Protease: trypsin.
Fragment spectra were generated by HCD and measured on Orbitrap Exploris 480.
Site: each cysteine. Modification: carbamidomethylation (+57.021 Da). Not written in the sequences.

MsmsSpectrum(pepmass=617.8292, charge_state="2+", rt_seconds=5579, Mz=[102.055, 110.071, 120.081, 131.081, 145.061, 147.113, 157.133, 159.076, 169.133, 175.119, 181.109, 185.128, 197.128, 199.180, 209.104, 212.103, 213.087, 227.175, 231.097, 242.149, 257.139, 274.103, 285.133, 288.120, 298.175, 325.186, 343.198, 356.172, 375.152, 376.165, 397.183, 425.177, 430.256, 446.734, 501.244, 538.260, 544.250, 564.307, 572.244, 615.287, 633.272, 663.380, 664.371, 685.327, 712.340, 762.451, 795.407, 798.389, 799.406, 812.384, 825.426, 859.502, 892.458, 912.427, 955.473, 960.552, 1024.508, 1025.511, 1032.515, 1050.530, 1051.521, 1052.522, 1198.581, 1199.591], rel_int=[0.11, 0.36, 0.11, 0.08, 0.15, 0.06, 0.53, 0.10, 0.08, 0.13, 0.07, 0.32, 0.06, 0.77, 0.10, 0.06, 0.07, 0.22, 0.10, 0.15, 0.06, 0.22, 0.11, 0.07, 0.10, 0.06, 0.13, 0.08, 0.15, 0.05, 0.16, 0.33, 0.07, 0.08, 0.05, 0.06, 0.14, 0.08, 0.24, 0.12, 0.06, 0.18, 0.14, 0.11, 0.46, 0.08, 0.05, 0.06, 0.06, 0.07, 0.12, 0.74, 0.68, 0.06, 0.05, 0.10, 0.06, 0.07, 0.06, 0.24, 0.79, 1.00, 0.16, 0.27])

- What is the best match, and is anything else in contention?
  {"ALGTPMFADAIK": "confident"}

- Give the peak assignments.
  892.458 = y8+, 157.133 = a2+, 185.128 = b2+, 1050.530 = y10+, 242.149 = b3+, 664.371 = y6+, 343.198 = b4+, 120.081 = immonium F, 446.734 = y8++, 147.113 = y1+, 1032.515 = y10-H2O+, 633.272 = int PMFADA, 325.186 = b4-H2O+, 795.407 = y7+
Probably mixed in: ILSEAHFPELPNYYR (3+), giving 175.119 = y1+, 227.175 = b2+, 501.244 = y3+, 615.287 = y4+, 712.340 = y5+, 825.426 = y6+, 1024.508 = b9+, 1051.521 = y8+, 1198.581 = y9+